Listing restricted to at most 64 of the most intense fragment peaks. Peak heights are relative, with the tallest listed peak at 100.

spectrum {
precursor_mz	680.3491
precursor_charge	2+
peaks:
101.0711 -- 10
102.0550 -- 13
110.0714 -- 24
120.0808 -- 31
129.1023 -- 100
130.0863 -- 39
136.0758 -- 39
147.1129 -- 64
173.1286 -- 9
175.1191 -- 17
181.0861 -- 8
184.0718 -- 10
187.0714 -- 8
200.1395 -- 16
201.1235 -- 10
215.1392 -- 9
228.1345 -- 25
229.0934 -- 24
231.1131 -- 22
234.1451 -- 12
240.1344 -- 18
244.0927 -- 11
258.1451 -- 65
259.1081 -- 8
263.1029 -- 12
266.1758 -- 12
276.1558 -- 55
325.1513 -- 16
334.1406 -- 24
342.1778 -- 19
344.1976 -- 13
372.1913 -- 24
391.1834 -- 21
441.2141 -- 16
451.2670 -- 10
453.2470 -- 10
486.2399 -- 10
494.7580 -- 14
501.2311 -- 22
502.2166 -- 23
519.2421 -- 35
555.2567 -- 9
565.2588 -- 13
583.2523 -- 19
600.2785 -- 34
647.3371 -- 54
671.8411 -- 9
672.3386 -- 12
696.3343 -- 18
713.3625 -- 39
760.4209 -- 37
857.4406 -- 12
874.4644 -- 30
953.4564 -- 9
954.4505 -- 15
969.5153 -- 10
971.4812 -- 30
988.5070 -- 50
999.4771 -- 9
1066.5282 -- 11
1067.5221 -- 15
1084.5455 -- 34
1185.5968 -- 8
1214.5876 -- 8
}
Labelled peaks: imm. Q at 101.0711, imm. E at 102.0550, imm. F at 120.0808, y1-H2O at 129.1023, y1-NH3 at 130.0863, y1 at 147.1129, internal IN-CO at 200.1395, internal IN at 228.1345, internal NN at 229.0934, a2 at 231.1131, internal QD at 244.0927, y2-H2O at 258.1451, b2 at 259.1081, y2 at 276.1558, internal INN at 342.1778, a3 at 344.1976, b3 at 372.1913, y3 at 391.1834, b4 at 486.2399, y8++ at 494.7580, y4-H2O at 501.2311, y4-NH3 at 502.2166, y4 at 519.2421, b5-NH3 at 583.2523, b5 at 600.2785, y5 at 647.3371, parent-NH3++ at 671.8411, parent-NH3++ iso1 at 672.3386, b6-NH3 at 696.3343, b6 at 713.3625, y6 at 760.4209, y7-NH3 at 857.4406, y7 at 874.4644, b8 at 969.5153, y8-NH3 at 971.4812, y8 at 988.5070, b9-H2O at 1066.5282, b9-NH3 at 1067.5221, b9 at 1084.5455
Top candidate: (-18.01)-EFINNLKQDEK, 0.99
Mods: cyclisation to pyroglutamate on the N-terminus
Error: +0.5 ppm
Bond coverage: 9 of 10
Observed mass: 1358.684 Da
Residues whose order the peaks leave open: E1-F2

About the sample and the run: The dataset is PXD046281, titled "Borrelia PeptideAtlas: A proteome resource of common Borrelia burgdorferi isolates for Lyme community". Taxon: Borreliella burgdorferi. Recorded for this sample: run type: fraction series; strain: B31-5A4; extract: total proteome, high pH reversed-phase fractionation; fraction: fraction 9.